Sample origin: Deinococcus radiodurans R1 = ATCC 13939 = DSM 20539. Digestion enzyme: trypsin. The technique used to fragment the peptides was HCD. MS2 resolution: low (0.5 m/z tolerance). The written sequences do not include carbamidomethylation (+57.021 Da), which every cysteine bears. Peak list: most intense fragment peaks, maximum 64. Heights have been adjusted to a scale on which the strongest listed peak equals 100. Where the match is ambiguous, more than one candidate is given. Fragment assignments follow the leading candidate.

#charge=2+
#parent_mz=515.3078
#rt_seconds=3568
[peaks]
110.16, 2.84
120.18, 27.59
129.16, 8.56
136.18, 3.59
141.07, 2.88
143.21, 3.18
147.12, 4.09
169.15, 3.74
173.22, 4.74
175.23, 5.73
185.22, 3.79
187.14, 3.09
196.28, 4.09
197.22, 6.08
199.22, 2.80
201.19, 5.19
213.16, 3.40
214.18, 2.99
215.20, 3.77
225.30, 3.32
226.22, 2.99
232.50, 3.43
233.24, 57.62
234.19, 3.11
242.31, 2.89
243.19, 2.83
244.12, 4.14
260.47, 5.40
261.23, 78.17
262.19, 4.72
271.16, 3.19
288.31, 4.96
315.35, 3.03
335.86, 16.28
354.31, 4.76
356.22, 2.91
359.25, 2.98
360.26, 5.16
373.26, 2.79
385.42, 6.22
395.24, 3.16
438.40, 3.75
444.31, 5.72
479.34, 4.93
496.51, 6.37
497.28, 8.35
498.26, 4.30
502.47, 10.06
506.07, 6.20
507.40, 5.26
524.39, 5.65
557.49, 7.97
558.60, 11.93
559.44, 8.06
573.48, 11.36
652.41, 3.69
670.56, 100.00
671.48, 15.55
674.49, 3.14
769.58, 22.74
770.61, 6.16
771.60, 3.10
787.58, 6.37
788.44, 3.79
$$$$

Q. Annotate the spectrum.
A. 260.47 = y2 +LK; 502.47 = y5 +GQG; 573.48 = y6 +A; 670.56 = y7 +P; 335.86 = y7 2+; 769.58 = y8 +V; 261.23 = b2 +FL; 770.61 = b8; 129.16 = y1-H2O; 242.31 = y2-H2O; 233.24 = a2; 671.48 = y7 isotope; 771.60 = b8 isotope

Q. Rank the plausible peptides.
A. FLVPAGQGLK 99%

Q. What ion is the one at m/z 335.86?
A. The peak at m/z 335.86 comes from y7 2+, that is, the last 7 residues (PAGQGLK), charge 2+.

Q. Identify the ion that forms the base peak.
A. It is y7 at m/z 670.56: the last 7 residues (PAGQGLK), charge 1+.

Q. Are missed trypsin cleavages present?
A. No missed sites.

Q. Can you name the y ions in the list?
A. y2, y5, y6, y7 and y8.